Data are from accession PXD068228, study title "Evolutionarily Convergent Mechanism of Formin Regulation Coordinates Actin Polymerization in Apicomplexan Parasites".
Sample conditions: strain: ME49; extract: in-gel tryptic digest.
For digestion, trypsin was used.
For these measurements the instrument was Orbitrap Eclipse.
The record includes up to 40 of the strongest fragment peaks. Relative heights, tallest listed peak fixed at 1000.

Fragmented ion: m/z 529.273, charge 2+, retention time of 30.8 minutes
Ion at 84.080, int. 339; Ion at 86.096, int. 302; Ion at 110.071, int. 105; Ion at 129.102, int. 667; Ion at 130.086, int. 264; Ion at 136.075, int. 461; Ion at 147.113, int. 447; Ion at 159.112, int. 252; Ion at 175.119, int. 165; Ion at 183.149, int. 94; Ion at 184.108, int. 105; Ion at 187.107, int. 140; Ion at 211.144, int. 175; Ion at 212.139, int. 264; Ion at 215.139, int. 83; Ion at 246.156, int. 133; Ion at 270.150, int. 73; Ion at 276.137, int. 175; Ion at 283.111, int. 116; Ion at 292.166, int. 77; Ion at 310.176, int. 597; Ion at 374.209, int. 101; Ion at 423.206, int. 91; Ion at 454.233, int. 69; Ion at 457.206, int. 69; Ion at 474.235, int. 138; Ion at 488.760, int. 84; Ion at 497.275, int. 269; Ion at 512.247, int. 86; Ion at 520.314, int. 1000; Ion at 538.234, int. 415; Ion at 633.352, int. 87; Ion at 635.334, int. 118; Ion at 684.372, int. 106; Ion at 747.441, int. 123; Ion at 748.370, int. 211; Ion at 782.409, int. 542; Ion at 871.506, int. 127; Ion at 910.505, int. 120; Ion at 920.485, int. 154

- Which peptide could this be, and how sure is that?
  M[+15.9949]KFDPLYK
Certainty: 99%

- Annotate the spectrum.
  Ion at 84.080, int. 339 [imm K-NH3]; Ion at 86.096, int. 302 [imm L/I]; Ion at 110.071, int. 105 [none]; Ion at 129.102, int. 667 [y1-H2O]; Ion at 130.086, int. 264 [y1-NH3]; Ion at 136.075, int. 461 [imm Y]; Ion at 147.113, int. 447 [y1]; Ion at 159.112, int. 252 [none]; Ion at 175.119, int. 165 [none]; Ion at 183.149, int. 94 [int(PL-CO)]; Ion at 184.108, int. 105 [none]; Ion at 187.107, int. 140 [none]; Ion at 211.144, int. 175 [int(PL)]; Ion at 212.139, int. 264 [b2-CH4SO]; Ion at 215.139, int. 83 [none]; Ion at 246.156, int. 133 [none]; Ion at 270.150, int. 73 [none]; Ion at 276.137, int. 175 [b2]; Ion at 283.111, int. 116 [none]; Ion at 292.166, int. 77 [y2-H2O]; Ion at 310.176, int. 597 [y2]; Ion at 374.209, int. 101 [int(PLY)]; Ion at 423.206, int. 91 [b3]; Ion at 454.233, int. 69 [none]; Ion at 457.206, int. 69 [none]; Ion at 474.235, int. 138 [b4-CH4SO]; Ion at 488.760, int. 84 [none]; Ion at 497.275, int. 269 [prec-CH4SO^2]; Ion at 512.247, int. 86 [none]; Ion at 520.314, int. 1000 [y4]; Ion at 538.234, int. 415 [b4]; Ion at 633.352, int. 87 [none]; Ion at 635.334, int. 118 [y5]; Ion at 684.372, int. 106 [b6-CH4SO]; Ion at 747.441, int. 123 [none]; Ion at 748.370, int. 211 [b6]; Ion at 782.409, int. 542 [y6]; Ion at 871.506, int. 127 [none]; Ion at 910.505, int. 120 [y7]; Ion at 920.485, int. 154 [none]

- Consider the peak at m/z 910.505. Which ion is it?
  m/z 910.505 corresponds to y7, i.e. the last 7 residues (KFDPLYK), charge 1+.

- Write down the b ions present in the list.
  b2, b3, b4 and b6.

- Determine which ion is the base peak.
  The peak at m/z 520.314 belongs to y4, i.e. the last 4 residues (PLYK), charge 1+.